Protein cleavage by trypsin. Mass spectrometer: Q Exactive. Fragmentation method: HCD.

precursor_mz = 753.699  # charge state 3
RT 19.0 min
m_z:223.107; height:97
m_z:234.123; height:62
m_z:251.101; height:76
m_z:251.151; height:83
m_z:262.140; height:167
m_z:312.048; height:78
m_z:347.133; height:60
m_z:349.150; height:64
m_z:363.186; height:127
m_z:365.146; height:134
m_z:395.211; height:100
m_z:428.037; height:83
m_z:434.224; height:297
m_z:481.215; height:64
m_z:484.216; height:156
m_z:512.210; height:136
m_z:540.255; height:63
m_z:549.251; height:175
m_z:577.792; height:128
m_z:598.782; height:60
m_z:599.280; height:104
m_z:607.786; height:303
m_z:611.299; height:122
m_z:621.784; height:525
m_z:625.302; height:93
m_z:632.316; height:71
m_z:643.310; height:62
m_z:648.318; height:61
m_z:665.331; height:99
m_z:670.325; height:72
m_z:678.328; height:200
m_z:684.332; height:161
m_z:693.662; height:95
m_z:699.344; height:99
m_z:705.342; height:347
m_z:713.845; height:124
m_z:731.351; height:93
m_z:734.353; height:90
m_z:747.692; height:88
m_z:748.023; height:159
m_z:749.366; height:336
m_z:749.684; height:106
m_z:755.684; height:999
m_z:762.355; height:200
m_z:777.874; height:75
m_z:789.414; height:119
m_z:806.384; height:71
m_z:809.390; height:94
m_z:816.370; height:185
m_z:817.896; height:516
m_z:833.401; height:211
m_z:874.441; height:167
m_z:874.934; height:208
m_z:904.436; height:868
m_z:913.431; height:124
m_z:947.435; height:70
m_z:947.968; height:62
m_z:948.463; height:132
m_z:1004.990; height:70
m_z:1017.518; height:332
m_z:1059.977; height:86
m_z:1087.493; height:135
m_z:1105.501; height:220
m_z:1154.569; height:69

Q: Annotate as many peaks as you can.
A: 223.11 a2 | 251.10 b2 | 251.15 int. LH | 262.14 y2 | 347.13 b3-H2O | 349.15 int. SNF | 363.19 y3 | 365.15 b3 | 434.22 y4 | 484.22 a4 | 512.21 b4 | 549.25 y5 | 577.79 y11²⁺ | 621.78 b11²⁺ | 625.30 b5 | 632.32 y18³⁺ | 648.32 y6 | 678.33 b12²⁺ | 699.34 y20³⁺ | 705.34 y7 | 713.85 b13²⁺ | 747.69 precursor-H2O³⁺ | 748.02 precursor-NH3³⁺ | 749.37 y15²⁺ | 762.36 b6 | 777.87 b14²⁺ | 806.38 b15²⁺ | 809.39 y16-NH3²⁺ | 816.37 y8-NH3 | 817.90 y16²⁺ | 833.40 y8 | 874.44 y17²⁺ | 904.44 y9 | 913.43 b17²⁺ | 947.44 b8 | 947.97 y18²⁺ | 948.46 y18²⁺ iso1 | 1004.99 y19²⁺ | 1017.52 y10 | 1087.49 b10-H2O | 1105.50 b10 | 1154.57 y11

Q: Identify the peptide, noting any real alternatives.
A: YSNFLHGQSAHIAQGVDATDK
Posterior probability: 0.99